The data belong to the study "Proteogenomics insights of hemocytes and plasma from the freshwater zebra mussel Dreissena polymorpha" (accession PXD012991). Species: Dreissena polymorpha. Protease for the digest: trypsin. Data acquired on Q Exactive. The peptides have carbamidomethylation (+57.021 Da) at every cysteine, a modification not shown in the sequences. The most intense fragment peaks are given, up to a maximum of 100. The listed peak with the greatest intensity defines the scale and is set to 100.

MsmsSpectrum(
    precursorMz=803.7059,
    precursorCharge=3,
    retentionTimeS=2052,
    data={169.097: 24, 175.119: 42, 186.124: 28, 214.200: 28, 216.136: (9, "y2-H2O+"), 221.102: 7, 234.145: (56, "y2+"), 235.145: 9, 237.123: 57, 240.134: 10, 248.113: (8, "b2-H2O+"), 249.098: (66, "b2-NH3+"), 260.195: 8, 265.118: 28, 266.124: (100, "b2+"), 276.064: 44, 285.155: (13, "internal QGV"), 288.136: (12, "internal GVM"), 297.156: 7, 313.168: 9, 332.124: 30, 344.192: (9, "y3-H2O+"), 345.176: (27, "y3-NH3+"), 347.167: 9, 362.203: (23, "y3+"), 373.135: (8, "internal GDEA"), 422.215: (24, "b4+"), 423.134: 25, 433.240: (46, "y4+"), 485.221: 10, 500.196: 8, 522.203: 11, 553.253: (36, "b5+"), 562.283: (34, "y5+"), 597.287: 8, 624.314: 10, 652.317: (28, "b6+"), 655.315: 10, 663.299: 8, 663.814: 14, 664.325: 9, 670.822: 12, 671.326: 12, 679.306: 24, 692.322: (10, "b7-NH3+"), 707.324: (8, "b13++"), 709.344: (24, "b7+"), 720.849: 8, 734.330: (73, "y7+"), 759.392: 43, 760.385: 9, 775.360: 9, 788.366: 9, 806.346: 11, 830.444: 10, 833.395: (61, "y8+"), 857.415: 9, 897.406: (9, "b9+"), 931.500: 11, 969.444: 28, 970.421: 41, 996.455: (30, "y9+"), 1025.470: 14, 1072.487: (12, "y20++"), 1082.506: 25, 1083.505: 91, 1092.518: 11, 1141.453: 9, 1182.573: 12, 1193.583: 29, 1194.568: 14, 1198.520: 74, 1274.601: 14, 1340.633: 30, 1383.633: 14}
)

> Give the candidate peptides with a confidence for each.
HQGVMVGMGLKDCYVGDEAQSK
Certainty: confident, 99%

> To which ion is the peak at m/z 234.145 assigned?
What appears at m/z 234.145 is y2+, namely the last 2 residues (SK), charge 1+.